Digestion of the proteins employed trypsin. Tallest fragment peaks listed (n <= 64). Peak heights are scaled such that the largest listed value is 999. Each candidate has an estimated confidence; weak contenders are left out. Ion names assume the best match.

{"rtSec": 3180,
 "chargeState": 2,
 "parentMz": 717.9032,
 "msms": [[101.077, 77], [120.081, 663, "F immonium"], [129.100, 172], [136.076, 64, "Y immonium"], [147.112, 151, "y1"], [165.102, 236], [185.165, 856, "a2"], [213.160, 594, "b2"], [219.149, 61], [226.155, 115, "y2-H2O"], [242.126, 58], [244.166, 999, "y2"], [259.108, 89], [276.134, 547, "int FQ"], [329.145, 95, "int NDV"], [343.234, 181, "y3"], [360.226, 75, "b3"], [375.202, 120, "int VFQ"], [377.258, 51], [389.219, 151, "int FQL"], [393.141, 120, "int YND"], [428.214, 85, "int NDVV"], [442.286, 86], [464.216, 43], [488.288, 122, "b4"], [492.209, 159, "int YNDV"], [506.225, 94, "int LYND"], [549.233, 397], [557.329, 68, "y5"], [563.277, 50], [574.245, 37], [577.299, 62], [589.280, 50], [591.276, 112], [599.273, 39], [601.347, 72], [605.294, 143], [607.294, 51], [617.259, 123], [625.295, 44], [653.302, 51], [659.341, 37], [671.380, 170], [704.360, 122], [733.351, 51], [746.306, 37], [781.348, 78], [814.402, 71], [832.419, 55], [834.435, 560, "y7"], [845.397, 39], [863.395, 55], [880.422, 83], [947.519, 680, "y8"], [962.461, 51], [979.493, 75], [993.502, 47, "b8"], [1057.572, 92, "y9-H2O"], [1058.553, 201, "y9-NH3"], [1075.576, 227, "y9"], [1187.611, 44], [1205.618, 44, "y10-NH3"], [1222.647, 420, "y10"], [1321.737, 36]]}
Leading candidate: IVFQLYNDVVPK - 99%
Mods: none
Calculated monoisotopic mass: 1433.7919 Da
Error: -0.0 ppm
Backbone bonds with an ion: 9 of 11
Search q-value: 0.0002
Residues whose order the peaks leave open: I1-V2, Y6-N7